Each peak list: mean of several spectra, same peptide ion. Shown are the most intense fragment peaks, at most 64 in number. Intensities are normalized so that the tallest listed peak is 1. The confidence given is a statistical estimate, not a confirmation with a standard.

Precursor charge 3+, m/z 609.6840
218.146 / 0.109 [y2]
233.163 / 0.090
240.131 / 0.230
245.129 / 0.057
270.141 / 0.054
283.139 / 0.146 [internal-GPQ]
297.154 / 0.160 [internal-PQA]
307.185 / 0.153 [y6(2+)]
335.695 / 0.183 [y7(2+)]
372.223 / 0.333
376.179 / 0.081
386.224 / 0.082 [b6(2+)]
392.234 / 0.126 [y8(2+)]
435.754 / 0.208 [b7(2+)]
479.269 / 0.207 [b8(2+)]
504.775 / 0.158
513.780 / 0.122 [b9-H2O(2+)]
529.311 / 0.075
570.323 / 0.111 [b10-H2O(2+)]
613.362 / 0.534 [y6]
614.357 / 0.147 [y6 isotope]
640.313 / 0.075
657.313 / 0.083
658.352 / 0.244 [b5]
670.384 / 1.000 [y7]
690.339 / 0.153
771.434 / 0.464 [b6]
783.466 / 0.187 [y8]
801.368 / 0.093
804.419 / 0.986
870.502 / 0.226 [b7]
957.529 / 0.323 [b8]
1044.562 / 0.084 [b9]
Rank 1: TLKEWIVSSLGPQAVAK (near certain)
Mods: none; Chemical formula: C84H139N21O24; Intensity explained: 66%; Source protein: Glucose-6-phosphate isomerase, cytosolic (PHI1, P49105); Residues: 226-242

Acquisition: The sample was sourced from Zea mays. Dissociation method: CID.